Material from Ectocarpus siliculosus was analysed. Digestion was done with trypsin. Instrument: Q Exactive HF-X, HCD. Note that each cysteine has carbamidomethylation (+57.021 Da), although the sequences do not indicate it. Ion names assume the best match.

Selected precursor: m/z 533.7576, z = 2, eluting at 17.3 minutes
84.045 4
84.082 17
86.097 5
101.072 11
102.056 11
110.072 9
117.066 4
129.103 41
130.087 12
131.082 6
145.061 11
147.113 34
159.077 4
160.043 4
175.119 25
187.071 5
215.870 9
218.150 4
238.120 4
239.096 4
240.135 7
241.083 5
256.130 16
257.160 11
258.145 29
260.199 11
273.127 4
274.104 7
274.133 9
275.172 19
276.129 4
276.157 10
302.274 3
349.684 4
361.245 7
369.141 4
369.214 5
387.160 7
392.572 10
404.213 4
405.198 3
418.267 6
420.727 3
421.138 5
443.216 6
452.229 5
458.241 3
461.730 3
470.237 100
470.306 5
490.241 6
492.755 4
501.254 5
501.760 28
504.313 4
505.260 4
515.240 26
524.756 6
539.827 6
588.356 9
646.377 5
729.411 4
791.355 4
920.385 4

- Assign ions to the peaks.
  147.113 is y1 +K, 276.157 is y2 +E, 405.198 is y3 +E, 646.377 is y5 +IK, 461.730 is y7^2 +EM[Oxidation], 490.241 is y8^2 +G, 145.061 is b2 +SG, 274.104 is b3 +E, 421.138 is b4 +M[Oxidation], 791.355 is b7 +IKE, 129.103 is y1-H2O, 130.087 is y1-NH3, 258.145 is y2-H2O, 729.411 is y6-CH4SO, 458.241 is y8-CH4SO^2, 117.066 is a2, 501.760 is parent-CH4SO^2, 524.756 is parent-H2O^2, 84.045 is imm. E-H2O, 84.082 is imm. K-NH3, 86.097 is imm. L/I, 102.056 is imm. E

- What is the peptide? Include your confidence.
  SGEM[Oxidation]IKEEK, firm

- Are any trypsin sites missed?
  The enzyme failed to cut after K6, giving a count of 1.